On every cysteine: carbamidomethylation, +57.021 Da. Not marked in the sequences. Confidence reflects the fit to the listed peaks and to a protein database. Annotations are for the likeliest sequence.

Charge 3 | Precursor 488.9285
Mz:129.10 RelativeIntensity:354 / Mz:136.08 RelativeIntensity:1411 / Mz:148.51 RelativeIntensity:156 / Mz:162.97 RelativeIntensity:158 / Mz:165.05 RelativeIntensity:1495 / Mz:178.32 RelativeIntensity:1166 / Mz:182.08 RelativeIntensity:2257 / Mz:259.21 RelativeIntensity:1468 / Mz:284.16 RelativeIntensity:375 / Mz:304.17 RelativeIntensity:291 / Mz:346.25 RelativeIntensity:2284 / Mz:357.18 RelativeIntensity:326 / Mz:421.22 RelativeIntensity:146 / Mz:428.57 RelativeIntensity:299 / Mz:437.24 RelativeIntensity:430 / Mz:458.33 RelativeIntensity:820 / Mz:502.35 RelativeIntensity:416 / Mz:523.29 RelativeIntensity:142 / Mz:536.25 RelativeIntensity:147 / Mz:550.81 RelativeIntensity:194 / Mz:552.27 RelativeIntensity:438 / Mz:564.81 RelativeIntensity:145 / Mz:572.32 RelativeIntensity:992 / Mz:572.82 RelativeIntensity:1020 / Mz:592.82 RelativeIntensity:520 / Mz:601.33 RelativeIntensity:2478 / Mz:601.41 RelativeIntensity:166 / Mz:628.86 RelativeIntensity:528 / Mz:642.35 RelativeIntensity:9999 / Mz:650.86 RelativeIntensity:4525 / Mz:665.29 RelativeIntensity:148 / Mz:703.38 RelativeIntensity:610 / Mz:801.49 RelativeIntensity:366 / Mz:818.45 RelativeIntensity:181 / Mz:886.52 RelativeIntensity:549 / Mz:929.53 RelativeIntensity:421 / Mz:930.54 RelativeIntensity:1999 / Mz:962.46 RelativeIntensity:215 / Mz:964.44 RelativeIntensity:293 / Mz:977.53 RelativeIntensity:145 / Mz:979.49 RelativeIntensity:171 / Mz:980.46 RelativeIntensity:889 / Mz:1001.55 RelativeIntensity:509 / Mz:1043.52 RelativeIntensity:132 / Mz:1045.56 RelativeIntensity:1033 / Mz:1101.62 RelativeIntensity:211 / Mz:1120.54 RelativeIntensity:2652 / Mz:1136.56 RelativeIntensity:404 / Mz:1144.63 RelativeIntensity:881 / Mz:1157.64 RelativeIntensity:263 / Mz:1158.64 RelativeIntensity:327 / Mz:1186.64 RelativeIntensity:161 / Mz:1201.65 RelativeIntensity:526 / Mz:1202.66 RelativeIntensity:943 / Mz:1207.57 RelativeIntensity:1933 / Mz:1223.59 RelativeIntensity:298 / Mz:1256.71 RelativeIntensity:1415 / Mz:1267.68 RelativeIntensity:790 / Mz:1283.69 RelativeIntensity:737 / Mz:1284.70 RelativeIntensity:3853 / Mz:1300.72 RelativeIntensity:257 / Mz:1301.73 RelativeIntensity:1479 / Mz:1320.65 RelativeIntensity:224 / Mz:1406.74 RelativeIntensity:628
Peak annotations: y1 +Y at 182.08, y4 +VGV at 437.24, y5 +D at 552.27, y9 at 980.46, y10 +R at 1136.56, y11 +S at 1223.59, z4 at 421.22, z5 +D at 536.25, z6 +E at 665.29, z9 +VEA at 964.44, z10 +R at 1120.54, z11 +S at 1207.57, z12 +I at 1320.65, b11^2 at 592.82, b12 +V at 1283.69, b12^2 at 642.35, c2 +KI at 259.21, c3 +S at 346.25, c4 +R at 502.35, c5 +V at 601.41, c7 +EA at 801.49, c8 +E at 930.54, c9 +D at 1045.56, c9^2 at 523.29, c10 +V at 1144.63, c10^2 at 572.82, c11 +G at 1201.65, c11^2 at 601.33, c12 +V at 1300.72, c12^2 at 650.86, c8-H at 929.53, imm(Y) at 136.08
Hits: {"KISRVEAEDVGVY": "near certain"}
Modified residues: none
Formula: C64H105N17O22
Precursor mass error: +1.1 ppm
Backbone bonds with an ion: 11 of 12
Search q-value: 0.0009
Precursor neutral mass: 1463.764 Da

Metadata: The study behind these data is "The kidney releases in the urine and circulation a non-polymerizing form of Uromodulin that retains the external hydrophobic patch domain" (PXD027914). The sample material stems from Homo sapiens. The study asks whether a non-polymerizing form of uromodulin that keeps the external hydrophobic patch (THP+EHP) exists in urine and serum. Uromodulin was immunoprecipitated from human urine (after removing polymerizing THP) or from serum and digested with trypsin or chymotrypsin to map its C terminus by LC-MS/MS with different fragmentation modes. Conditions of this sample: method: Orbitrap Fusion Lumos, chymotrypsin digest, EThcD. Peptides were produced with chymotrypsin as the protease. Peptide fragmentation: EThcD.